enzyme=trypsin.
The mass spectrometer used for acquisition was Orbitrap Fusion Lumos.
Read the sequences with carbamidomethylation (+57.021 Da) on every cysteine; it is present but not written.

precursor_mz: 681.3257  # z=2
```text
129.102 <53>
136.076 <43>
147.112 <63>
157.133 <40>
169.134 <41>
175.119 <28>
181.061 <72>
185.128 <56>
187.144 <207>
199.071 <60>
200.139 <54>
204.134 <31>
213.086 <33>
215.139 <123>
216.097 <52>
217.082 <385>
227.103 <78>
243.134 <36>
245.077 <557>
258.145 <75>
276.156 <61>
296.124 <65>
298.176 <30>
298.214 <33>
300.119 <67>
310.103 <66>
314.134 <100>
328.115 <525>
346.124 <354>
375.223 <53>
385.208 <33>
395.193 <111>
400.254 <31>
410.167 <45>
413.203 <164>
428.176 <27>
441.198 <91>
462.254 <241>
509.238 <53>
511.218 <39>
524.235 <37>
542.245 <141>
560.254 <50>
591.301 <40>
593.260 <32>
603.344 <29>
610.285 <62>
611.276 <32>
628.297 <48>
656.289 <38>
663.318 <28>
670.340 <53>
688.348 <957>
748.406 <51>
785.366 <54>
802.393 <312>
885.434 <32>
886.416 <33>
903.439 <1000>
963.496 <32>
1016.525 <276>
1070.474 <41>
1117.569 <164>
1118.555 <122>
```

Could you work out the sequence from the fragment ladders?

For the precursor at m/z 681.3257 in charge state 2+, the neutral mass is 1360.637 Da.

The y series is read from the C-terminus and starts from water plus a proton (19.018):
y1 147.112: +128.094 = K
y2 276.156: +129.044 = E
y3 375.223: +99.067 = V
y4 462.254: +87.031 = S
y5 591.301: +129.047 = E
y6 688.348: +97.047 = P
y7 802.393: +114.045 = N
y8 903.439: +101.046 = T
y9 1016.525: +113.086 = L/I
y10 1117.569: +101.044 = T
Subtracting the last y ion from MH+: 244.08 = a gap, perhaps D + E, or M(+15.99) + P

The b series goes from the N-terminus, and its starting value is a proton (1.007):
b2 245.077: +244.070 = a gap, perhaps D + E, or M(+15.99) + P
b3 346.124: +101.047 = T
b5 560.254: +214.130 = a gap, perhaps L/I + T

So far the sequence reads [244.070]TLTNPESVEK, with masses in place of the unread parts. Any L could be I.

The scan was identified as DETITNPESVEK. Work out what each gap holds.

The gap of 244.070 is DE, calculated 244.070.
The peptide's calculated mass is 1360.636 Da.

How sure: very strong
Fragment assignments: 147.112 y1 | 276.156 y2 | 375.223 y3 | 462.254 y4 | 591.301 y5 | 688.348 y6 | 802.393 y7 | 903.439 y8 | 1016.525 y9 | 1117.569 y10 | 245.077 b2 | 346.124 b3 | 560.254 b5 | 129.102 y1-H2O | 258.145 y2-H2O | 670.340 y6-H2O | 785.366 y7-NH3 | 885.434 y8-H2O | 886.416 y8-NH3 | 328.115 b3-H2O | 441.198 b4-H2O | 542.245 b5-H2O | 656.289 b6-H2O | 217.082 a2 | 187.144 TI-CO internal | 215.139 TI internal | 216.097 TN internal | 227.103 PE internal | 296.124 PES-H2O internal | 314.134 PES internal | 413.203 PESV internal | 428.176 NPES internal